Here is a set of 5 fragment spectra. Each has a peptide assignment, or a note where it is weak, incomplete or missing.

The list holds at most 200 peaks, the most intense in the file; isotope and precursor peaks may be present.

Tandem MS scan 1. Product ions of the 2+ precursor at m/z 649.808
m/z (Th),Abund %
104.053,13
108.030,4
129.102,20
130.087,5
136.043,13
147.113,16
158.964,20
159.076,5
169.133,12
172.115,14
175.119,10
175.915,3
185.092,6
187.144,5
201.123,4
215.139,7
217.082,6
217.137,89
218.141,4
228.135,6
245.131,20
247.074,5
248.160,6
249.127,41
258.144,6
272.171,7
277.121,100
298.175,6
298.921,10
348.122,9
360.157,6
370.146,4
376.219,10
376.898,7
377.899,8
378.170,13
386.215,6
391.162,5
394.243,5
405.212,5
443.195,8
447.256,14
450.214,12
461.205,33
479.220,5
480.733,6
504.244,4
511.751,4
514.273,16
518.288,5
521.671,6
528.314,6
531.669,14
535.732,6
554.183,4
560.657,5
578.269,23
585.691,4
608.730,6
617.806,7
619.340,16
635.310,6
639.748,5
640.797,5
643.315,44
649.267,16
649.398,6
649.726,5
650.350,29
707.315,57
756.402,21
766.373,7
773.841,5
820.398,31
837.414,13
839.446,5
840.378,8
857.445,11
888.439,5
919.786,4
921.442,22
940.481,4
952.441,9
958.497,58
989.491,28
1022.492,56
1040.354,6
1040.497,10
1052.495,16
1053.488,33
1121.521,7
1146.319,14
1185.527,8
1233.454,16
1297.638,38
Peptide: LM(diox)TTIEQQM(ox)R
Confidence in the match: 90%
Also possible: none close
Chemical formula: C51H91N15O20S2
Share of listed intensity explained: 45%
Peak annotations: 175.119 y1 | 450.214 y3 | 578.269 y4 | 707.315 y5 | 820.398 y6 | 921.442 y7 | 1022.492 y8 | 511.751 y8(2+) | 1185.527 y9 | 277.121 b2 | 378.170 b3 | 479.220 b4 | 386.215 y3-CH4SO | 514.273 y4-CH4SO | 643.315 y5-CH4SO | 756.402 y6-CH4SO | 857.445 y7-CH4SO | 958.497 y8-CH4SO | 1121.521 y9-CH4SO | 360.157 b3-H2O | 461.205 b4-H2O | 249.127 a2 | 617.806 precursor-CH4SO(2+) | 640.797 precursor-H2O(2+) | 104.053 M immonium

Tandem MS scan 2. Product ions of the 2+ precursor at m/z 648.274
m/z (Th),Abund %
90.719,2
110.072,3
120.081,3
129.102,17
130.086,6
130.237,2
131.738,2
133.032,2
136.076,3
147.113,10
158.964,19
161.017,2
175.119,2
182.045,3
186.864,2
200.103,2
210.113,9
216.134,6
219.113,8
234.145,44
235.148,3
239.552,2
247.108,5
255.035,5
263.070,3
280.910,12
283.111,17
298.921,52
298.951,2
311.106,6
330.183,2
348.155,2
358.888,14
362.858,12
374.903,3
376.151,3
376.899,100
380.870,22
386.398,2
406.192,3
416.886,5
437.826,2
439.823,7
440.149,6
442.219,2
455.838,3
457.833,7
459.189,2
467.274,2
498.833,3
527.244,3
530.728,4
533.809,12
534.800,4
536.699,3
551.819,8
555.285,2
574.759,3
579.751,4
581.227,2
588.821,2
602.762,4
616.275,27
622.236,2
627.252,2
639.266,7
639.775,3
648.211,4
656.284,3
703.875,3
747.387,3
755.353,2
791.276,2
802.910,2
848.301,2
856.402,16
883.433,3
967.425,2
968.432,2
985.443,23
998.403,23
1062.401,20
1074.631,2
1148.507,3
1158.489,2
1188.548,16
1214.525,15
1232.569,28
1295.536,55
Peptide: M(ox)YETVEVGDSK and a sodium ion in place of a proton (+21.982 Da), position not fixed by the fragments
Confidence in the match: 90%
Also possible: none close
Peak annotations: 147.113 y1 | 234.145 y2 | 406.192 y4 | 656.284 y6 | 755.353 y7 | 856.402 y8 | 985.443 y9 | 1148.507 y10 | 574.759 y10(2+) | 311.106 b2 | 440.149 b3 | 1062.401 b9 | 129.102 y1-H2O | 130.086 y1-NH3 | 216.134 y2-H2O | 967.425 y9-H2O | 247.108 b2-CH4SO | 376.151 b3-CH4SO | 998.403 b9-CH4SO | 283.111 a2 | 616.275 precursor-CH4SO(2+) | 639.266 precursor-H2O(2+) | 1295.536 precursor | 136.076 Y immonium | 235.148 y2 isotope | 968.432 y9-H2O isotope

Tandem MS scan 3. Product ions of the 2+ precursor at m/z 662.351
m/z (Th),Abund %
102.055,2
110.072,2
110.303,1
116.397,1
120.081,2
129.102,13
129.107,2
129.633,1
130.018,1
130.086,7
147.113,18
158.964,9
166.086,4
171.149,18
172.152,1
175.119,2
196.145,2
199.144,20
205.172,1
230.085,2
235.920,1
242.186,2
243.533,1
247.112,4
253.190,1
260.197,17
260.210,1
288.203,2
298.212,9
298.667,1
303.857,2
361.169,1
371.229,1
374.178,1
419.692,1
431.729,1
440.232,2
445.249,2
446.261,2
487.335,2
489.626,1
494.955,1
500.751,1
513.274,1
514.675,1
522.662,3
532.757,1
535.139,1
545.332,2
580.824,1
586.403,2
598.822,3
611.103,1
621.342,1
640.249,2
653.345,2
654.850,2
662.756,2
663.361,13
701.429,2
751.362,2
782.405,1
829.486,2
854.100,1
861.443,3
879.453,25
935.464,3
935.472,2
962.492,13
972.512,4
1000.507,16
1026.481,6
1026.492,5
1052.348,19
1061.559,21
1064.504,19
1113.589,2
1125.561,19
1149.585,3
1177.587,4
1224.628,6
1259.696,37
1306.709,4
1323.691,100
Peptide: no reliable match

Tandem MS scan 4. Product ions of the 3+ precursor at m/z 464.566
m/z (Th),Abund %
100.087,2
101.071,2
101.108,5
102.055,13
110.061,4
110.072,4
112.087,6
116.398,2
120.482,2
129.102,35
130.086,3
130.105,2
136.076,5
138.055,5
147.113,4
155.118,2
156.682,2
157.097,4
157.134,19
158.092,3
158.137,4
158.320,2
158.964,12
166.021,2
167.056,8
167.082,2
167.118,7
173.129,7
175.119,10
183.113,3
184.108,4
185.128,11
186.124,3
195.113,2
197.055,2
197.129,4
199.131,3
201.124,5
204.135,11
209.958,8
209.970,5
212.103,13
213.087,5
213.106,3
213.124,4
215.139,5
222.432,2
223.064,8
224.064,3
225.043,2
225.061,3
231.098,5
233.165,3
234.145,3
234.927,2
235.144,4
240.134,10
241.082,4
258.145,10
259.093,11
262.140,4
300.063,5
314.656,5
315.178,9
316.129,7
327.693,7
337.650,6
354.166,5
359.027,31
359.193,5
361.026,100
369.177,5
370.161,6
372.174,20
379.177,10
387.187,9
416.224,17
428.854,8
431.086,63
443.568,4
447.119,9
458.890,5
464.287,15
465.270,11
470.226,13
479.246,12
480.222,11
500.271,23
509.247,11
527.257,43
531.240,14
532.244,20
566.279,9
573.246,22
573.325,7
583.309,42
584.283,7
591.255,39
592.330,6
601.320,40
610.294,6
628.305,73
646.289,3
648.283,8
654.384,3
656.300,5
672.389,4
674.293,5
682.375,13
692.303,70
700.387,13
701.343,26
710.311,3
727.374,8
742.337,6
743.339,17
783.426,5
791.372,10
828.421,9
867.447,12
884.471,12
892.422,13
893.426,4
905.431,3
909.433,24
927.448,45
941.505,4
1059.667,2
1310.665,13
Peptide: KEELTVTE(-h2o)TGM(ox)R
Confidence in the match: 85%
Also possible: none close
Chemical formula: C57H98N16O22S
Share of listed intensity explained: 42%
Peak annotations: 175.119 y1 | 379.177 y3 | 480.222 y4 | 591.255 y5 | 692.303 y6 | 791.372 y7 | 892.422 y8 | 258.145 b2 | 387.187 b3 | 500.271 b4 | 601.320 b5 | 700.387 b6 | 158.092 y1-NH3 | 315.178 y3-CH4SO | 416.224 y4-CH4SO | 573.246 y5-H2O | 628.305 y6-CH4SO | 674.293 y6-H2O | 337.650 y6-H2O(2+) | 727.374 y7-CH4SO | 828.421 y8-CH4SO | 941.505 y9-CH4SO | 240.134 b2-H2O | 369.177 b3-H2O | 370.161 b3-NH3 | 583.309 b5-H2O | 682.375 b6-H2O | 783.426 b7-H2O | 527.257 b10-NH3(2+) | 101.108 a1 | 359.193 a3 | 573.325 a5 | 672.389 a6 | 458.890 precursor-NH3(3+) | 354.166 EEL-H2O internal | 372.174 EEL internal | 102.055 E immonium | 112.087 R-NH3 immonium | 893.426 y8 isotope

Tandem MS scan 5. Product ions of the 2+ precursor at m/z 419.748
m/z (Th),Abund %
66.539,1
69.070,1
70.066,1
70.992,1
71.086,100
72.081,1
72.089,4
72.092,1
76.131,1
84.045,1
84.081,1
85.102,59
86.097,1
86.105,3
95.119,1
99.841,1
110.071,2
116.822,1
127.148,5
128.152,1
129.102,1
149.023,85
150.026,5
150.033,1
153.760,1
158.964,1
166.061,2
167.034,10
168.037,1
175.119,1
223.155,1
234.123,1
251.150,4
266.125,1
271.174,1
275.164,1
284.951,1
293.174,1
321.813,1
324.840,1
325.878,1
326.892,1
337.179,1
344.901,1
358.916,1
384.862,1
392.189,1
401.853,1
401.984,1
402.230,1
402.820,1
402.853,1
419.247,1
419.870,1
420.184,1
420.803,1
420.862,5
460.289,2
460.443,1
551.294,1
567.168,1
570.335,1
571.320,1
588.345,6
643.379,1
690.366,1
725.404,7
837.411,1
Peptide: LHQTAIR
Confidence in the match: 80%
Also possible: none close
Peak annotations: 175.119 y1 | 460.289 y4 | 588.345 y5 | 725.404 y6 | 251.150 b2 | 551.294 b5 | 271.174 y2-NH3 | 570.335 y5-H2O | 571.320 y5-NH3 | 223.155 a2 | 84.045 Q-NH3 immonium | 86.097 L/I immonium | 110.071 H immonium

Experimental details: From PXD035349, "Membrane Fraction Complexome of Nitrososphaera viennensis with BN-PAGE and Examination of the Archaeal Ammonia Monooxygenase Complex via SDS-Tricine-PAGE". Species sampled: Nitrososphaera viennensis EN76. Peptides were generated by digestion with trypsin. Source instrument: Q Exactive HF. These are deconvoluted peaks, so an ion of higher charge, the precursor included, can appear at its 1+ m/z.